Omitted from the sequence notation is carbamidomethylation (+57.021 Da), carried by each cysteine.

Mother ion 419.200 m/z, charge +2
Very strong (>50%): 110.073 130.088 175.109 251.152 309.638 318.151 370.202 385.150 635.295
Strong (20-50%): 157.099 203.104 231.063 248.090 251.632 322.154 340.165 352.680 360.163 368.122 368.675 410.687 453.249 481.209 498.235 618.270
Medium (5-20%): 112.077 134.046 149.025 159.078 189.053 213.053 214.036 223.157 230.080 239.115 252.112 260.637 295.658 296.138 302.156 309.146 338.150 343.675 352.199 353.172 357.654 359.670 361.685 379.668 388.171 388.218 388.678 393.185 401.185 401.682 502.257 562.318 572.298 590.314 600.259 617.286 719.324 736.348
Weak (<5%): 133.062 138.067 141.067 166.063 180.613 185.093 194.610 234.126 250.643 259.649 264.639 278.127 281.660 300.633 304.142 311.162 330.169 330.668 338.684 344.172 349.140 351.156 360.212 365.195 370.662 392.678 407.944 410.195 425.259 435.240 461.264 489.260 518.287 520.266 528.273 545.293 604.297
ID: TTHLHND, probability 0.99
Modifications: none; Backbone bonds with an ion: 6 of 6; Protein match: Procollagen-lysine,2-oxoglutarate 5-dioxygenase 1 (PLOD1, Q02809); Location: 513-519; Taxon: Homo sapiens; Neutral mass: 836.385 Da; Residues the ladder does not order: none
Fragment assignments:
mz,ion
110.073,immonium H
134.046,y1
175.109,a2
185.093,b2-H2O
203.104,b2
223.157,int HL-CO
230.080,y2-H2O
231.063,y2-NH3
239.115,int TH
248.090,y2
251.152,int HL
252.112,int HN
295.658,b5++
309.146,y5-H2O++
309.638,y5-NH3++
318.151,y5++
322.154,b3-H2O
340.165,b3
343.675,b6-H2O++
352.199,int THL
352.680,b6++
359.670,y6-H2O++
360.163,y6-NH3++
365.195,int LHN
368.122,y3-NH3
368.675,y6++
385.150,y3
410.195,p-H2O++
410.687,p-NH3++
435.240,b4-H2O
453.249,b4
481.209,y4-NH3
489.260,int THLH
498.235,y4
502.257,int HLHN
562.318,a5
572.298,b5-H2O
590.314,b5
617.286,y5-H2O
618.270,y5-NH3
635.295,y5
719.324,y6-NH3
736.348,y6

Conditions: Sample from Homo sapiens. MS2 fragmentation method: HCD.